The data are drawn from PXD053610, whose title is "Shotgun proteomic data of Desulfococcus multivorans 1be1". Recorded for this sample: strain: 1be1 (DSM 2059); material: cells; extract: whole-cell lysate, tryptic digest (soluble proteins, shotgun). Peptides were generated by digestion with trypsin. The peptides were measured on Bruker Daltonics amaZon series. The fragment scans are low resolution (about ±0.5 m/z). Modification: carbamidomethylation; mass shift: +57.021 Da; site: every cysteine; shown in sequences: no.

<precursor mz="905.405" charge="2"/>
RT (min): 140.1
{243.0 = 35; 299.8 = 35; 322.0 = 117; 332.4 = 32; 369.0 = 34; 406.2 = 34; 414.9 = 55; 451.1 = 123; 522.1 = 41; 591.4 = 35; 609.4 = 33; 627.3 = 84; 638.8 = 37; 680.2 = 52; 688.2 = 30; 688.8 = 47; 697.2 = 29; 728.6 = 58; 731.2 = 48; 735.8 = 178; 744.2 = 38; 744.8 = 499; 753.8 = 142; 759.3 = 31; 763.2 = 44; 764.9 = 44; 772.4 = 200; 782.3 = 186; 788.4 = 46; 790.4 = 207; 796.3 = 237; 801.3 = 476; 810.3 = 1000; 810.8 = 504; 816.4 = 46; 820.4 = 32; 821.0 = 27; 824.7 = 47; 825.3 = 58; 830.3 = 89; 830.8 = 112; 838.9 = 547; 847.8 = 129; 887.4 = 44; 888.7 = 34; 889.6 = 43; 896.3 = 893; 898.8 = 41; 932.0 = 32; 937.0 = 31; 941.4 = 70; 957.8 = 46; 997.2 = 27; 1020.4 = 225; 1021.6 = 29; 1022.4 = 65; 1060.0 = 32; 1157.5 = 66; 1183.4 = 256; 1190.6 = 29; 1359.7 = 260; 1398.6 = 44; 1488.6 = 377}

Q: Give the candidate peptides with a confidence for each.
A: LGLETLYDDHMAEMGD (confidence 99%)

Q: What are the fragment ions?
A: 322.0 -> y3 | 451.1 -> y4 | 522.1 -> y5 | 1020.4 -> y9 | 1183.4 -> y10 | 820.4 -> y14(2+) | 627.3 -> b6 | 1157.5 -> b10 | 1359.7 -> b12 | 1488.6 -> b13 | 744.8 -> b13(2+) | 810.3 -> b14(2+) | 838.9 -> b15(2+) | 609.4 -> b6-H2O | 772.4 -> b7-H2O | 735.8 -> b13-H2O(2+) | 801.3 -> b14-H2O(2+) | 790.4 -> b7 or y7 | 896.3 -> p-H2O(2+)